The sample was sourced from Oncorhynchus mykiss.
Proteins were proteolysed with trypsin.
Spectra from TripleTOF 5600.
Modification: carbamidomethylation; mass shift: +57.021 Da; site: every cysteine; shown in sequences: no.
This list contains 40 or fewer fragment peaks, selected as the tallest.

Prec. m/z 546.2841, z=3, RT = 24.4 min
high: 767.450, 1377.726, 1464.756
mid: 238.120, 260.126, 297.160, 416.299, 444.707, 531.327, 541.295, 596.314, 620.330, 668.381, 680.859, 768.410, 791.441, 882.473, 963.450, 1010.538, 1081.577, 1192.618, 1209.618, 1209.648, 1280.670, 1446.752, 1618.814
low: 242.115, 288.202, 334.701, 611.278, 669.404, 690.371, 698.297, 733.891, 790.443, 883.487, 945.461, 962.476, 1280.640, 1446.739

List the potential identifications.
TASPAQAQDVHDKLR
Confidence in the match: secure, 99%

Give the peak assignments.
1464.76 y13+, 1377.73 y12+, 767.45 y6+, 1280.67 y11+, 882.47 y7+, 1081.58 y9+, 668.38 y5+, 1010.54 y8+, 260.13 b3+, 531.33 y4+, 416.30 y3+, 1192.62 y10-NH3+, 541.30 y9++, 596.31 y10-H2O++, 768.41 y14++, 680.86 y12-NH3++, 1209.65 y10+, 288.20 y2+, 611.28 b12++, 1446.74 y13-H2O+, 242.12 b3-H2O+, 334.70 y5++

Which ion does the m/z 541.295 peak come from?
m/z 541.295, ion y9++, the last 9 residues (AQDVHDKLR), charge 2+.

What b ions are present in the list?
b3 and b12.

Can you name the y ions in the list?
y2, y3, y4, y5, y6, y7, y8, y9, y10, y11, y12, y13 and y14.

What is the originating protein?
Triosephosphate isomerase (LOC110489325, A0A060VUA9), residues 174 to 188; number of other genes with the same peptide: 2.